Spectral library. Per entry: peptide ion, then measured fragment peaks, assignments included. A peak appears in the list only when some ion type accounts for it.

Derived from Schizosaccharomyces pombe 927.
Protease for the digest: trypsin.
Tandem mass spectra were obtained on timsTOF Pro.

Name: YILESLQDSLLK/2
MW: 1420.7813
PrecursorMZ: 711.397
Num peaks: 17
249.159 347 a2
277.154 503 b2
352.206 46 y6^2
373.279 42 y3
390.237 51 b3
460.312 343 y4
519.276 79 b4
575.335 186 y5
686.366 160 y6-NH3
703.398 620 y6
798.458 61 y7-H2O
816.490 163 y7
817.490 167 y7 13C
886.493 54 y8-NH3
903.513 879 y8
1032.559 817 y9
1145.643 999 y10
P(correct): 99%

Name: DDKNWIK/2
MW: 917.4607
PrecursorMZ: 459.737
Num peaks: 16
359.152 342 b3
446.280 599 y3
455.189 562 b4-H2O
473.192 712 b4
542.310 229 y4-H2O
543.291 168 y4-NH3
544.254 317 int. DKNW
560.315 999 y4
641.258 177 b5-H2O
642.246 384 b5-NH3
659.280 963 b5
671.396 192 y5-NH3
688.416 931 y5
755.329 160 b6-NH3
786.426 237 y6-NH3
803.440 559 y6
P(correct): 99%

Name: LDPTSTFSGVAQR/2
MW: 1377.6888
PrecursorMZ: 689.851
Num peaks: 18
374.210 117 y3
382.699 34 y7^2
496.236 29 b5-H2O
530.302 154 y5
566.783 41 y11-H2O^2
567.289 68 y11-NH3^2
597.291 127 b6-H2O
615.301 84 b6
617.334 350 y6
621.290 62 int. PTSTFS
624.305 29 y12-H2O^2
633.310 31 y12^2
762.366 85 b7
764.408 266 y7
865.455 325 y8
952.490 535 y9
1053.525 151 y10
1150.583 999 y11
P(correct): 99%

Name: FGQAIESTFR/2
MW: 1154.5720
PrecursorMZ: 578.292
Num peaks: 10
305.157 180 a3
333.154 185 b3
510.268 280 y4
621.300 52 y5-H2O
639.310 592 y5
752.391 276 y6
806.414 110 y7-NH3
823.431 999 y7
951.489 100 y8
1008.509 133 y9
P(correct): 99%